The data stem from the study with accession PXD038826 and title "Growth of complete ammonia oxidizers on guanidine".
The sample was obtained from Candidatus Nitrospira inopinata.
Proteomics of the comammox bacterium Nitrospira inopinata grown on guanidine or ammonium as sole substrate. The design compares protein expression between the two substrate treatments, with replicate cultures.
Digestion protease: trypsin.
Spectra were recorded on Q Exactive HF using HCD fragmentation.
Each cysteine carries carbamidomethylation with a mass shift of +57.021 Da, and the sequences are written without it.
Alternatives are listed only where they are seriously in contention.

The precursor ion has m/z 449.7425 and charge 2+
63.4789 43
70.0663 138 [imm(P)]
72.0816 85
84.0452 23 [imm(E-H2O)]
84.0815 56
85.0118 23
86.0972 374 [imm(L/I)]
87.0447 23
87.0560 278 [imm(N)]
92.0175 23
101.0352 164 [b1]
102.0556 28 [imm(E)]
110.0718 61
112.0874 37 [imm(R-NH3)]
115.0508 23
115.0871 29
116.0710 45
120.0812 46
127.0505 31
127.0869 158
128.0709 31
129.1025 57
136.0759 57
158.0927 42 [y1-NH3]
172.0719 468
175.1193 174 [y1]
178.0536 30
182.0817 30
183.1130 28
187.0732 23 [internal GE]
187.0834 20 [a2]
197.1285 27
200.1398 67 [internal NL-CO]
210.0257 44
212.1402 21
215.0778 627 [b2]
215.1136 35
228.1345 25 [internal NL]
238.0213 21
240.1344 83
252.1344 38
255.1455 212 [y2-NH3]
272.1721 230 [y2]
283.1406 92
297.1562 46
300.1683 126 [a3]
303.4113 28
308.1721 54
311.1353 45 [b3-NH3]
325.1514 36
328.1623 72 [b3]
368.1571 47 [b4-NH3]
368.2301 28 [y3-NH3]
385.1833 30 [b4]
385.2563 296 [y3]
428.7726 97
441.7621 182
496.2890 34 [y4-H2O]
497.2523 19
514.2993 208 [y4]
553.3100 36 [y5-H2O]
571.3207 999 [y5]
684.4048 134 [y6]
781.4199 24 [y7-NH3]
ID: [Carbamyl]-GNLGELPR (0.90)
PTMs: carbamylation on the N-terminus
Elemental formula: C37H63N13O13
Calculated monoisotopic mass: 897.4668 Da
Precursor mass error: +4.0 ppm
Matched intensity: 68%
Bonds covered: 7 of 7
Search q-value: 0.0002
Organism: Candidatus Nitrospira
Neutral mass: 897.470 Da